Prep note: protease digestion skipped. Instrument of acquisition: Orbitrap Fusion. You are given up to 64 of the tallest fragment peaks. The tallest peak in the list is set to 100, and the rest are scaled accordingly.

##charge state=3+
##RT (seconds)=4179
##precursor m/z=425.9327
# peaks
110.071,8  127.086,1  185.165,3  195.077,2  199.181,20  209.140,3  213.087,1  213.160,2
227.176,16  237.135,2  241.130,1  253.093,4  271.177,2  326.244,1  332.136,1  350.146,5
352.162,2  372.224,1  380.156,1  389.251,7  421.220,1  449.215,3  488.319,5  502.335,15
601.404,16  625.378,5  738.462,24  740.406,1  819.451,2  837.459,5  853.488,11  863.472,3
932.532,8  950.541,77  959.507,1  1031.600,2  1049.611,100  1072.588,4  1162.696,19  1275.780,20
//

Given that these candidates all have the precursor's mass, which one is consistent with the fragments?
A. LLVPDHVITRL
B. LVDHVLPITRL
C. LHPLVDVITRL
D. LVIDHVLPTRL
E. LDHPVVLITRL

LLVPDHVITRL, choice A.

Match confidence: 99%
Fragment annotation: 389.25 is y3, 502.34 is y4, 601.40 is y5, 738.46 is y6, 853.49 is y7, 950.54 is y8, 1049.61 is y9, 1162.70 is y10, 227.18 is b2, 326.24 is b3, 271.18 is y2-NH3, 372.22 is y3-NH3, 932.53 is y8-H2O, 1031.60 is y9-H2O, 199.18 is a2, 1275.78 is p, 185.17 is internal-LV-CO, 209.14 is internal-HV-CO, 213.09 is internal-PD, 213.16 is internal-LV, 237.14 is internal-HV, 253.09 is internal-DH, 350.15 is internal-PDH, 352.16 is internal-DHV, 449.22 is internal-VPDH, 110.07 is immonium H